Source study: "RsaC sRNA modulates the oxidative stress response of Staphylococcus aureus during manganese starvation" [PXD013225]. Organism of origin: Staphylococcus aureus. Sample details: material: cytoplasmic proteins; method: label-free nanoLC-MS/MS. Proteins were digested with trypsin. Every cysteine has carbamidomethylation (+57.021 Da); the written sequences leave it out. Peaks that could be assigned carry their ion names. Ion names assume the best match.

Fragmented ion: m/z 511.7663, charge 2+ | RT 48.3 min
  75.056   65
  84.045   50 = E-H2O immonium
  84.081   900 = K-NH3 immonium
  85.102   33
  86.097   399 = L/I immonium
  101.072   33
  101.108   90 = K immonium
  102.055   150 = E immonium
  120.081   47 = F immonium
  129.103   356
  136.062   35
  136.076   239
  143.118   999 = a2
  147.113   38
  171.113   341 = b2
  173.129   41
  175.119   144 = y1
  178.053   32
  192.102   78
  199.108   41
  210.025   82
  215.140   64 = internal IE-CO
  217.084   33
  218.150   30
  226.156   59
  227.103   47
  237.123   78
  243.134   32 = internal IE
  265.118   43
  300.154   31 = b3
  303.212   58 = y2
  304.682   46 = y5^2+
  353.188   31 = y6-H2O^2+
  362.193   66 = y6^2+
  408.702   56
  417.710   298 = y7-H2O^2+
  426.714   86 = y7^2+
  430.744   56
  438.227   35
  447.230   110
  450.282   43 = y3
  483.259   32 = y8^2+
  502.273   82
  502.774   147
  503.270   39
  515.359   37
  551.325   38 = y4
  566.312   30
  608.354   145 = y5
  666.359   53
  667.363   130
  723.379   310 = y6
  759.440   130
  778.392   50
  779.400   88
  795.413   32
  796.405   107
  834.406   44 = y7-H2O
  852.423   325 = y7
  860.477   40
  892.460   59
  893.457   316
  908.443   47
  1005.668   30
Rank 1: GIEN(deam)GTFKR
Confidence: 0.99
Formula: C44H71N13O15 | Mass error: -1.2 ppm | Share of listed intensity explained: 61% | Bond coverage: 8 of 8 | Protein match: Glycerol-3-phosphate dehydrogenase [NAD(P)+] (gpsA, P64190) | Taxon: Staphylococcus aureus | Neutral mass: 1021.518 Da | Stretches of unproven order: none